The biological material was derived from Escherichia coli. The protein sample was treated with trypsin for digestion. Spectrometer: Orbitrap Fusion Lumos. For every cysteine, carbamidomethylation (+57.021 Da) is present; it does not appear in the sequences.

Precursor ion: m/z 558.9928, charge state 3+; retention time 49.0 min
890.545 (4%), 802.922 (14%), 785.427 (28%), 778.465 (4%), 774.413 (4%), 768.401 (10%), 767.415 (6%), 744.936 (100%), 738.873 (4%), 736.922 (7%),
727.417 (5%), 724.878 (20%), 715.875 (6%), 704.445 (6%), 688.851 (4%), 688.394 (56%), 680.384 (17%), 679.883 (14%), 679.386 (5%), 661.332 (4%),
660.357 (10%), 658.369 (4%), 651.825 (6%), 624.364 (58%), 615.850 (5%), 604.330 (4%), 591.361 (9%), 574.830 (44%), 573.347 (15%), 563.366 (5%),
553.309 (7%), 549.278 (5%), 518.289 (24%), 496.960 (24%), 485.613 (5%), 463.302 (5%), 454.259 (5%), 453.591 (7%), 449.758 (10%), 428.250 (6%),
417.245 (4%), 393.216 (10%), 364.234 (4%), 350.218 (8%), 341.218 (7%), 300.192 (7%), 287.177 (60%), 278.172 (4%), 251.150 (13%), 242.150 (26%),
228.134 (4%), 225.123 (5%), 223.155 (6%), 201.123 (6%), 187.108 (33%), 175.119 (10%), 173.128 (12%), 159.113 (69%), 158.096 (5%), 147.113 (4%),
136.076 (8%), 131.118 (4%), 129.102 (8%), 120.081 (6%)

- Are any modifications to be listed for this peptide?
  The answer is no.

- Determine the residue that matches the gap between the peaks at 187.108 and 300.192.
  The spacing comes out at 113.084. That corresponds to leucine or isoleucine (L/I), residue mass 113.084.

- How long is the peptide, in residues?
  Residues: 14.

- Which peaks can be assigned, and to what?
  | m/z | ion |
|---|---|
| 175.119 | y1 |
| 573.347 | y4 |
| 287.177 | y4 2+ |
| 785.427 | y6 |
| 393.216 | y6 2+ |
| 449.758 | y7 2+ |
| 518.289 | y8 2+ |
| 574.830 | y9 2+ |
| 624.364 | y10 2+ |
| 688.394 | y11 2+ |
| 744.936 | y12 2+ |
| 496.960 | y12 3+ |
| 187.108 | b2 |
| 300.192 | b3 |
| 428.250 | b4 |
| 890.545 | b8 |
| 278.172 | y4-H2O 2+ |
| 767.415 | y6-H2O |
| 768.401 | y6-NH3 |
| 615.850 | y10-NH3 2+ |
| 679.386 | y11-H2O 2+ |
| 679.883 | y11-NH3 2+ |
| 159.113 | a2 |
| 223.155 | LH-CO internal |
| 228.134 | QV internal |
| 242.150 | LQ internal |
| 251.150 | LH internal |
| 341.218 | VLQ internal |
| 350.218 | VLH internal |
| 364.234 | LHI internal |
| 463.302 | VLHI internal |
| 680.384 | y11-NH3 2+ isotope |

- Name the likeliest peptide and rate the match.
  SVLQVLHIPDERLR [99%]